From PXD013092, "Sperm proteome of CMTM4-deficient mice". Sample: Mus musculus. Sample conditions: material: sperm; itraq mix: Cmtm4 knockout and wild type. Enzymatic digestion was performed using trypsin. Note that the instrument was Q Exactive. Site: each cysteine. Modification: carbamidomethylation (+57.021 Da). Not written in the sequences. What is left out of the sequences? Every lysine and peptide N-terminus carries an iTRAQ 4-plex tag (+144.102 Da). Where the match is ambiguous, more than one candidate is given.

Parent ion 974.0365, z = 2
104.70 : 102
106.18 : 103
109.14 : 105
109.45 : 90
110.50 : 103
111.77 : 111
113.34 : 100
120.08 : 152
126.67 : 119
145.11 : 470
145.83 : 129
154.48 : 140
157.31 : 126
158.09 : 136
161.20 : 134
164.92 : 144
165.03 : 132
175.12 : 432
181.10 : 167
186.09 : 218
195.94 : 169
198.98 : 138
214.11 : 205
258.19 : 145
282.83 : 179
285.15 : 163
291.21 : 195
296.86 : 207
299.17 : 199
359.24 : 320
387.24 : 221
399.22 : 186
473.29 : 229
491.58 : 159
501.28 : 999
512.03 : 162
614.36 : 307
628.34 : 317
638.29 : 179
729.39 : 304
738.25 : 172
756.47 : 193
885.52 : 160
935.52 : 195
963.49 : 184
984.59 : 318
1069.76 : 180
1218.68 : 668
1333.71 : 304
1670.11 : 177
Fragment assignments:
  120.08 immonium F
  145.11 intact tag
  158.09 y1-NH3+
  175.12 y1+
  186.09 int GQ
  258.19 b1+
  285.15 int GQV
  299.17 int LGQ
  359.24 y3+
  387.24 b2+
  473.29 a3+
  501.28 b3+
  614.36 b4+
  729.39 b5+
  756.47 y7+
  885.52 y8+
  963.49 b7+
  984.59 y9+
  1218.68 y11+
  1333.71 y12+
Possible peptides:
- LENIDSFVELGQVALR | 0.99
Modified residues: only the fixed ones | Molecular formula: C84[13C]3H143N22[15N]O27 | Precursor mass error: -0.5 ppm | Share of listed intensity explained: 57% | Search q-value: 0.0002 | Taxon: Mus musculus | Neutral mass: 1946.058 Da | Residues the ladder does not order: S6-F7, L10-V13, A14-L15